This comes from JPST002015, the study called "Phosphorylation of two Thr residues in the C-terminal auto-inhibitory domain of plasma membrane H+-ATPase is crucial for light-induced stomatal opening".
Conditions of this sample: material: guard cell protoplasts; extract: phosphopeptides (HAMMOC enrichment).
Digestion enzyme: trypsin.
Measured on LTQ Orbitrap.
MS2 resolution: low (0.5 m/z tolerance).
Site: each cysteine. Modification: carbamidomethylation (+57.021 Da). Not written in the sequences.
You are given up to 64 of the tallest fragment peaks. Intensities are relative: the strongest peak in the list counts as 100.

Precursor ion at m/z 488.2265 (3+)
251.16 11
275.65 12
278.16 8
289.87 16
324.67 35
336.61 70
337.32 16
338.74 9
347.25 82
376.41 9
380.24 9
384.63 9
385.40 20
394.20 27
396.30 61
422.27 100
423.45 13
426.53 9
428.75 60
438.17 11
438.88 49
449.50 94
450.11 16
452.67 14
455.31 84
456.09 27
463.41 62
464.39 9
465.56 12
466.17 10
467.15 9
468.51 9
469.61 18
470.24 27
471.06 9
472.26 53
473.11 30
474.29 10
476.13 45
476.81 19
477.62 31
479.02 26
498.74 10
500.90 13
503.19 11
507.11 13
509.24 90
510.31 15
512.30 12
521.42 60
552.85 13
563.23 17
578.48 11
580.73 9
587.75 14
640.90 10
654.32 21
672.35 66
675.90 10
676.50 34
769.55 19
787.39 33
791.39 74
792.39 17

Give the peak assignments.
278.16 y2, 422.27 y4, 509.24 y5, 672.35 y6, 336.61 y6(2+), 787.39 y7, 394.20 y7(2+), 466.17 b4, 563.23 b5, 676.50 b6, 338.74 b6(2+), 791.39 b7, 396.30 b7(2+), 477.62 b8(2+), 521.42 b9(2+), 289.87 b6-H3PO4(2+), 428.75 b8-H3PO4(2+), 472.26 b9-H3PO4(2+), 500.90 b10-H3PO4(2+), 347.25 b7-H3PO4(2+) or y3-H2O, 455.31 parent-H3PO4(3+), 423.45 y4 iso1, 510.31 y5 iso1, 792.39 b7 iso1

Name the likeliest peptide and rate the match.
KIS(ph)GPLDYSGSMK [99%]

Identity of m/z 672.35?
The ion observed at m/z 672.35 is y6. It represents the last 6 residues (YSGSMK), charge 1+.